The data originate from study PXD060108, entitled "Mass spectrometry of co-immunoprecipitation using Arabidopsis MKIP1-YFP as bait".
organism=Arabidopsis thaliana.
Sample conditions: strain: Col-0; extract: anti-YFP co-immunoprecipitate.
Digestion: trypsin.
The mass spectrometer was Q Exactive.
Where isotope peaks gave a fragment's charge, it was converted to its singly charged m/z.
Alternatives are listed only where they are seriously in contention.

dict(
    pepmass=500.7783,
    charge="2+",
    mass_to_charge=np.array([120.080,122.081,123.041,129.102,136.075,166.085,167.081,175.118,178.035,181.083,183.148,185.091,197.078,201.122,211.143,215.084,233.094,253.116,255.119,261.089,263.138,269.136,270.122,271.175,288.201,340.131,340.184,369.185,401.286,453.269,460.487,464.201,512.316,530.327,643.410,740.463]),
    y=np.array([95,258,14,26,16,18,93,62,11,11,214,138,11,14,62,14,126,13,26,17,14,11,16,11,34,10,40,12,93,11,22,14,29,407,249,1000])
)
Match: EMPIELLR (99%)
PTMs: none | Elemental formula: C44H77N11O13S | Precursor mass error: -0.3 ppm | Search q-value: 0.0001 | Residues whose order the peaks leave open: E1-M2
Fragment annotation:
| m/z | ion |
|---|---|
| 175.118 | y1 |
| 183.148 | internal-PI-CO |
| 211.143 | internal-PI |
| 233.094 | a2 |
| 261.089 | b2 |
| 271.175 | y2-NH3 |
| 288.201 | y2 |
| 340.131 | b3-H2O |
| 340.184 | internal-PIE |
| 401.286 | y3 |
| 453.269 | internal-PIEL |
| 512.316 | y4-H2O |
| 530.327 | y4 |
| 643.410 | y5 |
| 740.463 | y6 |